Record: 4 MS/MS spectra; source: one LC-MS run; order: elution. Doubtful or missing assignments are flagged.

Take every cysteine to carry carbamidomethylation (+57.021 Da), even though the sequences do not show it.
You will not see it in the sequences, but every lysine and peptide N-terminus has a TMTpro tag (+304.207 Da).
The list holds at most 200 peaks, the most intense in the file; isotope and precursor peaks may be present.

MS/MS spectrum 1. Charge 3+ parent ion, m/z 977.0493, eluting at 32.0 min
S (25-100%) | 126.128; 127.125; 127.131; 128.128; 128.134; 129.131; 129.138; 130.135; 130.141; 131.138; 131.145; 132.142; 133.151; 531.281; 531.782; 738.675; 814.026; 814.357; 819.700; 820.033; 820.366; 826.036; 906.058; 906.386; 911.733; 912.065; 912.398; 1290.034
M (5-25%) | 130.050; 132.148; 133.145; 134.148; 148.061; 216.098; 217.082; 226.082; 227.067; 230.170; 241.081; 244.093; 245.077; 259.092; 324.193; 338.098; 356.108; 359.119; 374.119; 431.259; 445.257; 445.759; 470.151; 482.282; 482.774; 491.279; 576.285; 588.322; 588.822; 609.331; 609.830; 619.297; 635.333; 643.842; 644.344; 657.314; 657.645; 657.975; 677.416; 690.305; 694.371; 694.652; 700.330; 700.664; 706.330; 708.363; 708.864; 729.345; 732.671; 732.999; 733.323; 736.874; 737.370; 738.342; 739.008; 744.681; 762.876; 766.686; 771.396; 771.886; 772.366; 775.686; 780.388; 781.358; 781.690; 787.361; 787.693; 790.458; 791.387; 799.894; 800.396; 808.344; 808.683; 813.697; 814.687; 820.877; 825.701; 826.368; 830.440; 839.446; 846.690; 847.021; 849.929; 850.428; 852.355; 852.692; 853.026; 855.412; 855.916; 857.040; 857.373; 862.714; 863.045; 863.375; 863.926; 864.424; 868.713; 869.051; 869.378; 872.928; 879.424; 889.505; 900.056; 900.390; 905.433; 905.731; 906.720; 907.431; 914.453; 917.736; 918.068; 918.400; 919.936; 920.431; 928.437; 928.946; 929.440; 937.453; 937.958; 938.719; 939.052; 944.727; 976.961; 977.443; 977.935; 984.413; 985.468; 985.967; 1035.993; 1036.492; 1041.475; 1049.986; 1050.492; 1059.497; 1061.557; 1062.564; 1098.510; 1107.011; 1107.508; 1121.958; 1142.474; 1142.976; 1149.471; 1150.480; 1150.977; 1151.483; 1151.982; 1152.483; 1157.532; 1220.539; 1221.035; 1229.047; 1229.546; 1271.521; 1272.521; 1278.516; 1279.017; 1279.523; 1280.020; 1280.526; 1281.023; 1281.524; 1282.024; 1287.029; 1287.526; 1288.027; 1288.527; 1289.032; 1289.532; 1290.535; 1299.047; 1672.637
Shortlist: {"ADRLEGDRS[+79.9663]EGS[+79.9663]GQENENEDEE": "strong, 90%"}
Interpreted peaks:
tag reporter: 126.128
tag reporter: 127.125
tag reporter: 127.131
tag reporter: 128.128
tag reporter: 128.134
tag reporter: 129.131
tag reporter: 129.138
y1-H2O: 130.050
tag reporter: 130.135
tag reporter: 130.141
tag reporter: 131.138
tag reporter: 131.145
tag reporter: 132.142
tag reporter: 132.148
tag reporter: 133.145
tag reporter: 133.151
tag reporter: 134.148
y1: 148.061
y2-H2O: 259.092
b3^2: 324.193
y3-H2O: 374.119
b5^2: 445.257
b5^2 13C: 445.759
b2: 491.279
b7^2: 531.281
b7^2 13C: 531.782
b8^2: 609.331
b8^2 13C: 609.830
b9-H3PO4^2: 643.842
b9-H3PO4^2 13C: 644.344
b10-H3PO4^2: 708.363
b10-H3PO4^2 13C: 708.864
b11-H3PO4^2: 736.874
b11-H3PO4^2 13C: 737.370
b5: 889.505
b7: 1061.557
b7 13C: 1062.564

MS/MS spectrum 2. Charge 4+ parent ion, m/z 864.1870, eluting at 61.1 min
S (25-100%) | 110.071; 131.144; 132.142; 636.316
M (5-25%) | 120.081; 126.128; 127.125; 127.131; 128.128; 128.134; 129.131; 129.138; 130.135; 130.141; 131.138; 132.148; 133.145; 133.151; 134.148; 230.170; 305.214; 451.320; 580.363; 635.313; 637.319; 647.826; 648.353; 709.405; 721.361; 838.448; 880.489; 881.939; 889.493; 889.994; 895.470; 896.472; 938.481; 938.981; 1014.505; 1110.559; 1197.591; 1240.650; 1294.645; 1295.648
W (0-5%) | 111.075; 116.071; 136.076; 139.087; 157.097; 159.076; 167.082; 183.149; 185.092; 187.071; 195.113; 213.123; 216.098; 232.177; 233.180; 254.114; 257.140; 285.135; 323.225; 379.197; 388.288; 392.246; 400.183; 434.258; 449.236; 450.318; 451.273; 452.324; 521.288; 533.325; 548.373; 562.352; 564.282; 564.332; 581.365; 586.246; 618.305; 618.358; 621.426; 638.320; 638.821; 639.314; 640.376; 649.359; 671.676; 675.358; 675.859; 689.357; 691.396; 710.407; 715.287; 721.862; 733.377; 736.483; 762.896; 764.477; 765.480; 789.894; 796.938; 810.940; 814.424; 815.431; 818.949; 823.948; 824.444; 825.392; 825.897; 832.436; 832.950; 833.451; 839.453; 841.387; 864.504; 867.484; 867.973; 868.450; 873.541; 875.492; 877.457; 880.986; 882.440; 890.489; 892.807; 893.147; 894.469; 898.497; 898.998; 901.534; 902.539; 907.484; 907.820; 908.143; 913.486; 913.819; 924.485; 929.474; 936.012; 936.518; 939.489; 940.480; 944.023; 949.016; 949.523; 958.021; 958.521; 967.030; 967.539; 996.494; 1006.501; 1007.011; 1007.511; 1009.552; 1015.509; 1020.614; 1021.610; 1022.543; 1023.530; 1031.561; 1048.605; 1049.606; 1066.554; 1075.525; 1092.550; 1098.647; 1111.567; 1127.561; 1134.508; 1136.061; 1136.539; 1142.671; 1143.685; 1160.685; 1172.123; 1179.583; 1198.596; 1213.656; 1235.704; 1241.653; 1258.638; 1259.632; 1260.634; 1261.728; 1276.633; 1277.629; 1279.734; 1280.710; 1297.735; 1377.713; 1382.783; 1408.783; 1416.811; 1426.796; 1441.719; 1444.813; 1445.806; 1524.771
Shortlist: {"SEDPPTT[+79.9663]PIRGNLLHFPSSQGEEEK": "moderate, 80%", "SEDPPT[+79.9663]TPIRGNLLHFPSSQGEEEK": "very weak, 20%"}
The doubt is over which residue is modified.
Interpreted peaks (best match):
imm. H: 110.071
imm. H 13C: 111.075
imm. F: 120.081
tag reporter: 126.128
tag reporter: 127.125
tag reporter: 127.131
tag reporter: 128.128
tag reporter: 128.134
tag reporter: 129.131
tag reporter: 129.138
tag reporter: 130.135
tag reporter: 130.141
tag reporter: 131.138
tag reporter: 131.144
tag reporter: 132.142
tag reporter: 132.148
tag reporter: 133.145
tag reporter: 133.151
tag reporter: 134.148
internal PS-CO: 157.097
internal GE-CO: 159.076
internal PS-H2O: 167.082
internal PS: 185.092
internal GE: 187.071
internal PP: 195.113
internal SQ: 216.098
internal HF-CO: 257.140
internal HF: 285.135
intact tag: 305.214
b1: 392.246
internal PSSQ: 400.183
y1: 451.320
y1 13C: 452.324
b2: 521.288
y2-H2O: 562.352
y2: 580.363
y2 13C: 581.365
internal PSSQGE: 586.246
b3-H2O: 618.305
b3: 636.316
b3 13C: 637.319
b3 13C2: 638.320
y9-H2O^2: 638.821
y9-NH3^2: 639.314
y9^2: 647.826
b15^3: 671.676
y3-H2O: 691.396
y3: 709.405
y3 13C: 710.407
y10^2: 721.361
y10^2 13C: 721.862
y11^2: 789.894
b12^2: 825.392
b12^2 13C: 825.897
b13-H3PO4^2: 832.950
b13-H3PO4^2 13C: 833.451
y4: 838.448
y4 13C: 839.453
y5-H2O: 877.457
b13^2: 881.939
b13^2 13C: 882.440
b14-H3PO4^2: 889.493
b14-H3PO4^2 13C: 889.994
b14-H3PO4^2 13C2: 890.489
y13-NH3^2: 894.469
y5: 895.470
y5 13C: 896.472
b14-H2O^2: 929.474
b14^2: 938.481
b14^2 13C: 938.981
b14^2 13C2: 939.489
b15-H3PO4^2: 958.021
b15-H3PO4^2 13C: 958.521
y6-NH3: 1006.501
y6-NH3 13C: 1007.511
b7-H3PO4: 1014.505
b7-H3PO4 13C: 1015.509
y6: 1023.530
b16-H3PO4^2: 1031.561
y16^2: 1066.554
y7-H2O: 1092.550
y7: 1110.559
y7 13C: 1111.567
y8-H2O: 1179.583
y8: 1197.591
y8 13C: 1198.596
y9-H2O: 1276.633
y9-H2O 13C: 1277.629
y9: 1294.645
y9 13C: 1295.648
y10: 1441.719

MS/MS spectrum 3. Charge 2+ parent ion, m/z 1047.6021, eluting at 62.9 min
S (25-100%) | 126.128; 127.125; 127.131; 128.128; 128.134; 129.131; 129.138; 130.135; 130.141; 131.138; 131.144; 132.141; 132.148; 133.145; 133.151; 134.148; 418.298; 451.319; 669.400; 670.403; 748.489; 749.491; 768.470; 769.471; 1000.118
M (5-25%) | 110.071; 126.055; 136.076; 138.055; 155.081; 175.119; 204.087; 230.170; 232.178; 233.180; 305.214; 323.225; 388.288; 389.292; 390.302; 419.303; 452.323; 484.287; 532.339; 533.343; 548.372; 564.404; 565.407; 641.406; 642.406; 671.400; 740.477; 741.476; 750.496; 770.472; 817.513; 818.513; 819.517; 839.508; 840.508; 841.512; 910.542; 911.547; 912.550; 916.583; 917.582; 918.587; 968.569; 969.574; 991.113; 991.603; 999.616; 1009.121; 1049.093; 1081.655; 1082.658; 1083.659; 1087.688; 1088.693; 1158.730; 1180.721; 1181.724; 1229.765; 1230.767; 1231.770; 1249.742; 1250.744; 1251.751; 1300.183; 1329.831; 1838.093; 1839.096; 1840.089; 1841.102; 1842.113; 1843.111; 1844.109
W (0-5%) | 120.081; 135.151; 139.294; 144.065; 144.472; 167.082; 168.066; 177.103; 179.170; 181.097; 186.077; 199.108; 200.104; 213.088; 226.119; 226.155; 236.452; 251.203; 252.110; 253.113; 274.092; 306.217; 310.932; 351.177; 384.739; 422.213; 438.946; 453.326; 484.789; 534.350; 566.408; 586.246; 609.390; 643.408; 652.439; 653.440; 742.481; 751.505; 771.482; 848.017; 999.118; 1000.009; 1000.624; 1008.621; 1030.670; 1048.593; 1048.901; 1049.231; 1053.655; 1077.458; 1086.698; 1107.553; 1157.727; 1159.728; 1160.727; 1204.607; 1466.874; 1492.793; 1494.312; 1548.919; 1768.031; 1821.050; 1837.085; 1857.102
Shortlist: {"LNHVAAGLVS[+79.9663]PSLK": "very strong, 99%"}
Interpreted peaks:
imm. H: 110.071
tag reporter: 126.128
tag reporter: 127.125
tag reporter: 127.131
tag reporter: 128.128
tag reporter: 128.134
tag reporter: 129.131
tag reporter: 129.138
tag reporter: 130.135
tag reporter: 130.141
tag reporter: 131.138
tag reporter: 131.144
tag reporter: 132.141
tag reporter: 132.148
tag reporter: 133.145
tag reporter: 133.151
tag reporter: 134.148
tag reporter: 135.151
internal AAG: 200.104
intact tag: 305.214
intact tag 13C: 306.217
internal NHV: 351.177
a1: 390.302
b1: 418.298
b1 13C: 419.303
internal NHVA: 422.213
y1: 451.319
y1 13C: 452.323
y1 13C2: 453.326
b7^2: 484.287
b7^2 13C: 484.789
b2: 532.339
b2 13C: 533.343
b2 13C2: 534.350
y2: 564.404
y2 13C: 565.407
y2 13C2: 566.408
a3: 641.406
a3 13C: 642.406
a3 13C2: 643.408
b3: 669.400
a4: 740.477
y4: 748.489
b4: 768.470
y5-H3PO4: 817.513
y5-H3PO4 13C: 818.513
y5-H3PO4 13C2: 819.517
b5: 839.508
b6: 910.542
y6-H3PO4: 916.583
y9-H3PO4: 1157.727
y9-H3PO4 13C: 1158.730
y9-H3PO4 13C2: 1159.728
y9-H3PO4 13C3: 1160.727

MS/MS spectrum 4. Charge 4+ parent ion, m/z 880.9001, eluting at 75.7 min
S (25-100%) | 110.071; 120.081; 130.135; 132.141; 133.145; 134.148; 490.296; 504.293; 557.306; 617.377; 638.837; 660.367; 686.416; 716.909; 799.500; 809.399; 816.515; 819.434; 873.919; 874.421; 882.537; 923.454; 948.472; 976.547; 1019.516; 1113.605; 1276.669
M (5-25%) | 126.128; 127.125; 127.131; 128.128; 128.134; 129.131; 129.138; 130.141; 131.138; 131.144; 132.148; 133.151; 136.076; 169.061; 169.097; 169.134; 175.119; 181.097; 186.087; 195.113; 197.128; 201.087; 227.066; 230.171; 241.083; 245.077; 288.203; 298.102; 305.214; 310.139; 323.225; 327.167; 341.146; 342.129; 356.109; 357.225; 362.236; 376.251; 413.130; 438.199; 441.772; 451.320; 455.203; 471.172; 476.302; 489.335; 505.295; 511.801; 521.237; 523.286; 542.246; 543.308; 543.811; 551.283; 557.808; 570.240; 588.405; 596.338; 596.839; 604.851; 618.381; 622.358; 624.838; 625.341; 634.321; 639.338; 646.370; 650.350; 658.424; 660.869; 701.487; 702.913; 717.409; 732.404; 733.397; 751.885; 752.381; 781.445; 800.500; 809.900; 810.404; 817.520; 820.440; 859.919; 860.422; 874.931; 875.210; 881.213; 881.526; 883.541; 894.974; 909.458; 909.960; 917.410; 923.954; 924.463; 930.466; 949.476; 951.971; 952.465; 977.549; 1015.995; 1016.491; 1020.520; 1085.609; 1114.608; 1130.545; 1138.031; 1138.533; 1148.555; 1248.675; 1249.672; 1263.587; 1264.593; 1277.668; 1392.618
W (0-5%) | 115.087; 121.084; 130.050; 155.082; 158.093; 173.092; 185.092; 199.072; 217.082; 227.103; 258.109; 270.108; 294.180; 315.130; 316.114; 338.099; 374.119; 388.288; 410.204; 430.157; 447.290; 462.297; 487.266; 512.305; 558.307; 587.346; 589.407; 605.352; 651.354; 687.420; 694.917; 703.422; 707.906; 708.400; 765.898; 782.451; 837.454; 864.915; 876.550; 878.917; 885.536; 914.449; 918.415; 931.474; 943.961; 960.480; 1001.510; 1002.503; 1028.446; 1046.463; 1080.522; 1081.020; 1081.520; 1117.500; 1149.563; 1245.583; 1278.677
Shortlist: {"ALVLDCHYPEDEVGQEDEAESDIFS[+79.9663]IR": "very strong, 99%"}
Interpreted peaks:
imm. H: 110.071
imm. F: 120.081
imm. F 13C: 121.084
tag reporter: 126.128
tag reporter: 127.125
tag reporter: 127.131
tag reporter: 128.128
tag reporter: 128.134
tag reporter: 129.131
tag reporter: 129.138
tag reporter: 130.135
tag reporter: 130.141
tag reporter: 131.138
tag reporter: 131.144
tag reporter: 132.141
tag reporter: 132.148
tag reporter: 133.145
tag reporter: 133.151
tag reporter: 134.148
imm. Y: 136.076
y1-NH3: 158.093
internal EA-CO: 173.092
y1: 175.119
internal GQ: 186.087
internal ES-H2O: 199.072
internal EA: 201.087
internal ES: 217.082
internal ED-H2O: 227.066
internal PE: 227.103
internal ED: 245.077
internal QE: 258.109
y2: 288.203
internal DEA-H2O: 298.102
intact tag: 305.214
internal GQE: 315.130
internal DEA: 316.114
internal PED: 342.129
internal EDE-H2O: 356.109
y3-H3PO4: 357.225
internal EDE: 374.119
b1: 376.251
internal GQED: 430.157
y3: 455.203
internal PEDE: 471.172
b2: 489.335
y4-H3PO4: 504.293
y4-H3PO4 13C: 505.295
b7^2: 557.306
b7^2 13C: 557.808
b7^2 13C2: 558.307
internal PEDEV: 570.240
b3: 588.405
b3 13C: 589.407
y5-H3PO4: 617.377
y5-H3PO4 13C: 618.381
b8^2: 638.837
b8^2 13C: 639.338
b4: 701.487
y6-H3PO4: 732.404
b10^2: 751.885
b10^2 13C: 752.381
b11^2: 809.399
b11^2 13C: 809.900
b11^2 13C2: 810.404
b5: 816.515
b5 13C: 817.520
y7-H3PO4: 819.434
y7-H3PO4 13C: 820.440
b12-H2O^2: 864.915
b12^2: 873.919
b12^2 13C: 874.421
b13-H2O^2: 914.449
y7: 917.410
y7 13C: 918.415
b13^2: 923.454
b13^2 13C: 923.954
b13^2 13C2: 924.463
y8-H3PO4: 948.472
y8-H3PO4 13C: 949.476
b14^2: 951.971
b14^2 13C: 952.465
b6: 976.547
b6 13C: 977.549
b15^2: 1015.995
b15^2 13C: 1016.491
y9-H3PO4: 1019.516
y9-H3PO4 13C: 1020.520
y8-H2O: 1028.446
y8: 1046.463
b16^2: 1080.522
b16^2 13C: 1081.020
b16^2 13C2: 1081.520
a7: 1085.609
b7: 1113.605
b7 13C: 1114.608
y9: 1117.500
b17^2: 1138.031
b17^2 13C: 1138.533
y10-H3PO4: 1148.555
y10-H3PO4 13C: 1149.563
a8: 1248.675
a8 13C: 1249.672
y11-H3PO4: 1263.587
y11-H3PO4 13C: 1264.593
b8: 1276.669
b8 13C: 1277.668
b8 13C2: 1278.677
y12-H3PO4: 1392.618

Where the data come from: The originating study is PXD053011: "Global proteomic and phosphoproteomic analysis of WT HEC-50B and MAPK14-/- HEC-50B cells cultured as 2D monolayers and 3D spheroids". The sample was prepared from Homo sapiens. The study asks how 3D spheroid culture, which mimics malignant peritoneal effusion, changes the proteome and phosphoproteome of high grade endometrial carcinoma cells, and whether the kinase MAPK14 (p38a) is needed for these changes. Wild type and MAPK14 knockout HEC-50B cells were grown as 2D monolayers or 3D spheroids for 12 days in biological triplicate, then TMTpro 16plex labelled and pooled. These runs are the phosphopeptide-enriched fractions of the pooled plex. CSK lysis, reduction/alkylation, LysC/trypsin digestion, TMTpro 16plex labelling, pooling, high pH reversed-phase fractionation, Fe-NTA phosphopeptide enrichment; nanoLC on Aurora C18, 100 min gradient, Orbitrap Exploris 480 turboTMTpro, HCD. Sample details: strain: HEC-50B; material: cells; time: 12 days culture; extract: phosphopeptides (Fe-NTA enrichment); mixed conditions: wild type and MAPK14 knockout, 2D monolayer and 3D spheroid; fraction: 1. Enzymatic digestion was performed using trypsin. Spectra were acquired by HCD fragmentation; the instrument was Orbitrap Exploris 480.